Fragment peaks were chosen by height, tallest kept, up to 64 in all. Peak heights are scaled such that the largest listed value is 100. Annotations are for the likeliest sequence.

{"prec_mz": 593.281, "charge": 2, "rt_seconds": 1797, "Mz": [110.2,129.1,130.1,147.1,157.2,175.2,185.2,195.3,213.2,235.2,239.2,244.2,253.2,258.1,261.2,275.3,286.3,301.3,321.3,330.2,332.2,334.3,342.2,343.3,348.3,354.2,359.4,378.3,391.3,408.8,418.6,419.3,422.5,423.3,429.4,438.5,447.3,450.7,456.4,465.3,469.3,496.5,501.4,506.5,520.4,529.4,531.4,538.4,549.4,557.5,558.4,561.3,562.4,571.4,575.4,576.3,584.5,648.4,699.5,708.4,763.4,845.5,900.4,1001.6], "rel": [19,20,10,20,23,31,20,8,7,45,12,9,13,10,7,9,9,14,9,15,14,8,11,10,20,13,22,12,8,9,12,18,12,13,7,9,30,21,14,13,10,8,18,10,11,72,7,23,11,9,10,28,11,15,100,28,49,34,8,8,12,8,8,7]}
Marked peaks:
147.1: y1 +K
275.3: y2 +Q
422.5: y3 +M[Oxidation]
648.4: y5 +PE
763.4: y6 +D
900.4: y7 +H
450.7: y7²⁺
1001.6: y8 +T
501.4: y8²⁺
185.2: b2 +AL
286.3: b3 +T
423.3: b4 +H
538.4: b5 +D
129.1: y1-H2O
157.2: a2
258.1: a3 or y2-NH3
520.4: b5-H2O or b9²⁺
584.5: prec-H2O²⁺
110.2: H immonium
First choice: ALTHDPEM[Oxidation]QK [very high, 99%]
Intensity explained: 31% | Bond coverage: 7 of 9 | Observed mass: 1184.547 Da | Stretches of unproven order: A1-L2, P6-E7

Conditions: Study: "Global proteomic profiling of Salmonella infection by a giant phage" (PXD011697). Sample conditions: organism: Salmonella enterica serovar Typhimurium; material: cells; medium: M9CA medium with glucose. The sample was digested using trypsin. The experiment used Orbitrap Fusion Lumos as its mass spectrometer. The fragment scans are low resolution (about ±0.5 m/z).